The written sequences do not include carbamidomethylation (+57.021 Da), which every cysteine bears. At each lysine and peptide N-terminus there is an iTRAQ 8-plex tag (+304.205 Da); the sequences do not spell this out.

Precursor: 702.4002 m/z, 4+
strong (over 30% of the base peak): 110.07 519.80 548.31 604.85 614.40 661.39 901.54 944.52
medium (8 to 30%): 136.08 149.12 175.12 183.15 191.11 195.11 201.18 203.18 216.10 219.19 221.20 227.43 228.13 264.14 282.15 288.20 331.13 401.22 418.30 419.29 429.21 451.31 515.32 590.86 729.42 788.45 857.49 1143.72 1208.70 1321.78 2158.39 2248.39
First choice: QQLNIHGLLPPSFISQDVQVLR (0.99)
Elemental formula: C120[13C]7H208N35[15N]O35 | Monoisotopic mass: 2805.5808 Da | Matched intensity: 64% | Cleavages seen: 13 of 21 | Observed mass: 2805.572 Da | Order taken from the database: Q1-N4, P10-I14, Q19-V20
Peaks accounted for: y1+ = 175.12, y2+ = 288.20, y4+ = 515.32, y5+ = 614.40, y6+ = 729.42, y7+ = 857.49, y8+ = 944.52, b4+ = 788.45, b5+ = 901.54, b6++ = 519.80, b7++ = 548.31, b8+ = 1208.70, b8++ = 604.85, b9+ = 1321.78, b9++ = 661.39, int. PP = 195.11, int. SQ = 216.10, int. LN = 228.13, int. PPSF = 429.21, immonium H = 110.07

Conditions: Taxonomy: Capra hircus. enzyme=trypsin. Acquired on Q Exactive HF.